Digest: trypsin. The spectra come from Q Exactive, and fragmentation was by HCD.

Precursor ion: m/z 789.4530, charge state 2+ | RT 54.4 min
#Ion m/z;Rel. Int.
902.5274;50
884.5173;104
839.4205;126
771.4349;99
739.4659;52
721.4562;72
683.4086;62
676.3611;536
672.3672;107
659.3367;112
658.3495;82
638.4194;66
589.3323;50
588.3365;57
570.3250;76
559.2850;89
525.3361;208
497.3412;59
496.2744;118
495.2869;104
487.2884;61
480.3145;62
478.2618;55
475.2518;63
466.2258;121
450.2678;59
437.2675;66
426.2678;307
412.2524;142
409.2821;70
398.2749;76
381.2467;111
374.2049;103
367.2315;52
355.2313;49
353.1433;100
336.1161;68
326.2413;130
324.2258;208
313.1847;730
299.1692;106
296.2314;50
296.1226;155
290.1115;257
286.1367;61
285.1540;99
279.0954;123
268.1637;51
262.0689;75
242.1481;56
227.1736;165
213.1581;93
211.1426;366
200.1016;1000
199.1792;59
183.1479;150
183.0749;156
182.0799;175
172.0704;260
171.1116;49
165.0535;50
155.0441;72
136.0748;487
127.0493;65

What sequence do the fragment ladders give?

The neutral mass calculated from the precursor m/z 789.4530 and charge 2+ is 1576.891 Da.

y series read C-terminus first; origin at water plus a proton (19.018):
y1 182.0799: +163.0621 = Y
y2 296.1226: +114.0427 = N
y3 353.1433: +57.0207 = G
y4 466.2258: +113.0825 = L/I
y6 676.3611: +210.1353 = possibly L/I + P (order not shown)
y7 839.4205: +163.0594 = Y
From the last y ion up to MH+: 738.48 = a gap, left open

From a start of one proton (1.007), the b ions read from the N-terminal end:
b2 200.1016: +199.0943 = possibly A + Q (order not shown)
b3 313.1847: +113.0831 = L/I
b4 426.2678: +113.0831 = L/I
b5 525.3361: +99.0683 = V
b6 638.4194: +113.0833 = L/I
b7 739.4659: +101.0465 = T
b8 902.5274: +163.0615 = Y

Combined: (199.0943 Da)LLVLTY(210.1353 Da)LGNY. These steps give only the mass of each gap. I and L are not distinguished.

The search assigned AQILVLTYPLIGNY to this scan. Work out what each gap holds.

The gap of 199.0943 is AQ, calculated 199.096.
The gap of 210.1353 is PL, calculated 210.137.
Its calculated mass is 1576.886 Da, and the precursor gives 1576.891.

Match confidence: secure
Explained peaks:
| m/z | ion |
|---|---|
| 182.0799 | y1 |
| 296.1226 | y2 |
| 353.1433 | y3 |
| 466.2258 | y4 |
| 676.3611 | y6 |
| 839.4205 | y7 |
| 200.1016 | b2 |
| 313.1847 | b3 |
| 426.2678 | b4 |
| 525.3361 | b5 |
| 638.4194 | b6 |
| 739.4659 | b7 |
| 902.5274 | b8 |
| 279.0954 | y2-NH3 |
| 336.1161 | y3-NH3 |
| 659.3367 | y6-NH3 |
| 183.0749 | b2-NH3 |
| 721.4562 | b7-H2O |
| 884.5173 | b8-H2O |
| 398.2749 | a4 |
| 497.3412 | a5 |
| 171.1116 | internal IG |
| 172.0704 | internal GN |
| 183.1479 | internal PL-CO |
| 199.1792 | internal IL-CO |
| 211.1426 | internal PL |
| 213.1581 | internal LV |
| 227.1736 | internal IL |
| 242.1481 | internal QI |
| 285.1540 | internal IGN |
| 324.2258 | internal PLI |
| 326.2413 | internal ILV |
| 355.2313 | internal QIL |
| 374.2049 | internal YPL |
| 381.2467 | internal PLIG |
| 475.2518 | internal LTYP |
| 487.2884 | internal YPLI |
| 495.2869 | internal PLIGN |
| 136.0748 | imm Y |